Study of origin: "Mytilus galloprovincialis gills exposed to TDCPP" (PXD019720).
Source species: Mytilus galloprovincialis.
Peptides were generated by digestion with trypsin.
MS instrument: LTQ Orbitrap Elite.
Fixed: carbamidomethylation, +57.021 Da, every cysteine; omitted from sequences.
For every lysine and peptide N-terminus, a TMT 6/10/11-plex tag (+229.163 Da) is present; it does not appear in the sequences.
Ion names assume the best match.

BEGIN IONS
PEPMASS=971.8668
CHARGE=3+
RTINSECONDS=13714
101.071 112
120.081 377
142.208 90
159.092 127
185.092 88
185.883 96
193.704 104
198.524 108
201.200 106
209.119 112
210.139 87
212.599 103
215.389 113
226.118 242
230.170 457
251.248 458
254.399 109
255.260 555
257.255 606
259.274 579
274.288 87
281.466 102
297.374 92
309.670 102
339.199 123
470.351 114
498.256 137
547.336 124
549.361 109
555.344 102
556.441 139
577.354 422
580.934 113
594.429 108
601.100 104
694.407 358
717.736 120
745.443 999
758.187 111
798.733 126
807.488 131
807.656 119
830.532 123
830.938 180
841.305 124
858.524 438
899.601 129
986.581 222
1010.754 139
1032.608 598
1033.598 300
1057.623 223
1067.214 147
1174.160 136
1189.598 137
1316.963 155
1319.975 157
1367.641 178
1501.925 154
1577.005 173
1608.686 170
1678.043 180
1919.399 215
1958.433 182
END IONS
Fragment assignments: 547.336 = y3, 694.407 = y4, 807.488 = y5, 1032.608 = y7, 577.354 = b3, 745.443 = b5, 858.524 = b6, 986.581 = b7, 1057.623 = b8, 339.199 = y4-NH3^2+, 549.361 = a3, 830.532 = a6, 101.071 = imm(Q), 120.081 = imm(F), 230.170 = tag ion
Candidate: ISFPAIQATPSFSSAFPQIFNGK
Est. probability: 90%
Calculated mass: 2912.5842 Da; Mass error: -1.9 ppm; Neutral mass: 2912.579 Da; Residues whose order the peaks leave open: I1-F3, P4-A5, T9-F16, P17-Q18, N21-K23